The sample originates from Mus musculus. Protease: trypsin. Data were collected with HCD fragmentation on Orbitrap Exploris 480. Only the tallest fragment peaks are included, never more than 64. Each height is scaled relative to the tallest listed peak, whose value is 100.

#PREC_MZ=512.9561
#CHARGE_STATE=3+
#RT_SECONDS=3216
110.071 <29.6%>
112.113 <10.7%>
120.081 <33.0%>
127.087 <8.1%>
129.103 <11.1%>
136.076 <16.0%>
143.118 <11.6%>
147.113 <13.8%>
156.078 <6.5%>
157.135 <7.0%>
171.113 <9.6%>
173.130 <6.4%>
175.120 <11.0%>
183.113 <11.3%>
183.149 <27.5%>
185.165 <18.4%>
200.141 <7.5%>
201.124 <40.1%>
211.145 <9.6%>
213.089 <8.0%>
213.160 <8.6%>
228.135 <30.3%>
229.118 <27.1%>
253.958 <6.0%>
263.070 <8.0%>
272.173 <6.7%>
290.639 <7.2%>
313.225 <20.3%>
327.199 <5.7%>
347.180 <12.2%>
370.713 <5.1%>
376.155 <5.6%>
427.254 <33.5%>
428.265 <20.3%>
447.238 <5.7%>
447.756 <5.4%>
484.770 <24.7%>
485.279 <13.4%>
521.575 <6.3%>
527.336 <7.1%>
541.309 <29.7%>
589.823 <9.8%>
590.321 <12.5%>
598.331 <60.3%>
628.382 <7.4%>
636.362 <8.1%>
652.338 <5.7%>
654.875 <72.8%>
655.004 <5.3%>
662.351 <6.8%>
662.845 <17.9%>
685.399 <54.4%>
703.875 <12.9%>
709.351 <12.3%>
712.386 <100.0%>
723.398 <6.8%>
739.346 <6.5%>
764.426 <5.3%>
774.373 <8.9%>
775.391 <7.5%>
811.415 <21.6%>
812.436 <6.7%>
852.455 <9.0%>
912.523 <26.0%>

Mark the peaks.
175.120 y1
200.141 internal LN-CO
201.124 a2
228.135 internal LN
229.118 b2
272.173 y2
327.199 y5(2+)
370.713 y6(2+)
427.254 y7(2+)
484.770 y8(2+)
541.309 y9(2+)
589.823 y10-NH3(2+)
590.321 y10-NH3(2+) isotope
598.331 y10(2+)
636.362 y5-NH3
654.875 y11(2+)
703.875 y12-NH3(2+)
712.386 y12(2+)
723.398 y6-NH3

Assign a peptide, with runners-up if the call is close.
IDLNLDISPQRPR [firm]

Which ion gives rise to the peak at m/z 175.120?
What appears at m/z 175.120 is y1, namely the last residue (R), charge 1+.